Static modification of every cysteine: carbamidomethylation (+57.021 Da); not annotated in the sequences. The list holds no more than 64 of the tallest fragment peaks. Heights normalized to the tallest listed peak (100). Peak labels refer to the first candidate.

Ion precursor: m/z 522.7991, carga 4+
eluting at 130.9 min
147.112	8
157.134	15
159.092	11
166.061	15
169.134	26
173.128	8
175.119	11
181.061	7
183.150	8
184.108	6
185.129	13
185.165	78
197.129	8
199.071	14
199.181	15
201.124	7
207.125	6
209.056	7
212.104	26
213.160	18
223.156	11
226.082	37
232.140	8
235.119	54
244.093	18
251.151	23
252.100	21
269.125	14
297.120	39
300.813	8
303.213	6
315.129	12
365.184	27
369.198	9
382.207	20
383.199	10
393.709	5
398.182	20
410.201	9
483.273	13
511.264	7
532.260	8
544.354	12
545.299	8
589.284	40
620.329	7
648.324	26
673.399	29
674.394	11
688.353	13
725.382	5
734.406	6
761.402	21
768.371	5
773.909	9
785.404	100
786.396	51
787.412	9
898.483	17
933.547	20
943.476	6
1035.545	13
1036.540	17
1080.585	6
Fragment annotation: 147.112 y1, 185.165 a2, 213.160 b2, 303.213 y2, 544.354 y4, 673.399 y5, 933.547 y7, 1080.585 y8
Possible sequences:
  LVPHTVLTFM(ox)FLEQLRK [90%]
Share of listed intensity explained: 16% | Bonds covered: 7 of 16 | Observed mass: 2087.167 Da
Likely also present: ENALLPNWLHLPVGYHGR, 4+, precursor 522.28. Ions: 175.119 y1, 232.140 y2, 244.093 b2, 315.129 b3, 369.198 y3, 532.260 y4, 589.284 y5, 688.353 y6, 785.404 y7, 898.483 y8, 1035.545 y9

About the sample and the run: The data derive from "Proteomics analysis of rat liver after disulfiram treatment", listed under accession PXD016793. Source species: Rattus norvegicus. Sample conditions: strain: Sprague-Dawley; material: liver; treatment: none (standard diet alone); dose: 0 mg/kg body weight; medium: standard diet; time: 12 weeks. Proteolytic enzyme: trypsin. Instrument = Q Exactive; fragmentation = HCD.